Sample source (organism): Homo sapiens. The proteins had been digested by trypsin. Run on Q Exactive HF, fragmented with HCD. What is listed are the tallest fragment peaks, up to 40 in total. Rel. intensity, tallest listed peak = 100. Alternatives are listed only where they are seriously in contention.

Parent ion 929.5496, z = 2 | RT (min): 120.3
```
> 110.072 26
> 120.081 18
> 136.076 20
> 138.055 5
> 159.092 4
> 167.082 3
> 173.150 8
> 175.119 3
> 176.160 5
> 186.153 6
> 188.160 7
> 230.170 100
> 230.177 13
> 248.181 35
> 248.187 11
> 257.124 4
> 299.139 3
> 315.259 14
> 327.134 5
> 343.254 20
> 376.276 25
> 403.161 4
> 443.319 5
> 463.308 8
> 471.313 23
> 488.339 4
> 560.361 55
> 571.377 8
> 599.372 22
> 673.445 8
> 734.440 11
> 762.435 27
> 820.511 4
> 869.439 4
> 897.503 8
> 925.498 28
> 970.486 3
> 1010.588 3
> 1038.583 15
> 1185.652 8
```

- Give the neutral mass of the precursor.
  It comes to 1857.085 Da, via (m/z − 1.00728) × 2.

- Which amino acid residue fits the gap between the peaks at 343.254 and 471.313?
  The gap amounts to 128.059; the matching residue is glutamine (Q) at residue mass 128.059.

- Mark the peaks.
  376.276 [y1]; 463.308 [y2]; 560.361 [y3]; 673.445 [y4]; 820.511 [y5]; 343.254 [b1]; 471.313 [b2]; 599.372 [b3]; 762.435 [b4]; 925.498 [b5]; 1038.583 [b6]; 1185.652 [b7]; 315.259 [a1]; 443.319 [a2]; 571.377 [a3]; 734.440 [a4]; 897.503 [a5]; 1010.588 [a6]; 257.124 [int. QQ]; 299.139 [int. YY-CO]; 327.134 [int. YY]; 120.081 [imm(F)]; 136.076 [imm(Y)]; 230.170 [cleaved tag]

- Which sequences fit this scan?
  1. [TMT6plex]-LQQYYIFIPSK[TMT6plex] | 0.99

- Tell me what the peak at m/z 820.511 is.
  The peak at m/z 820.511 is y5: the last 5 residues (FIPSK), charge 1+.

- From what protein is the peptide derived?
  Probable ATP-dependent RNA helicase DDX47 (DDX47, Q9H0S4), residues 238 to 248.

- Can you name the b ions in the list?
  b1, b2, b3, b4, b5, b6 and b7.